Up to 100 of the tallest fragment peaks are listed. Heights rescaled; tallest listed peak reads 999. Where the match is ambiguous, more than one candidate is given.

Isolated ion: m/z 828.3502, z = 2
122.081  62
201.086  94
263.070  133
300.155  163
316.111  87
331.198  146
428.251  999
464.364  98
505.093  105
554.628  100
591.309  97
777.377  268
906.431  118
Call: AEDM(+15.99)TWEGEYPPSK (0.80); else AEDMTW(+15.99)EGEYPPSK (0.20)
The site of the modification is ambiguous.
Marked peaks (top candidate): 331.198 = y3; 428.251 = y4; 591.309 = y5; 777.377 = y7; 906.431 = y8; 201.086 = b2; 316.111 = b3; 263.070 = DM(+15.99) internal

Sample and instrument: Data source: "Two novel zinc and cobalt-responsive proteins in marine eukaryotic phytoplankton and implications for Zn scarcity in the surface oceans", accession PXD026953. Sample details: organism: Thalassiosira pseudonana; strain: CCMP1335; material: whole cells; treatment: zinc added (no cobalt); time: log phase; medium: EDTA-buffered trace metal seawater medium. Proteolysis: trypsin. Recorded on Q Exactive.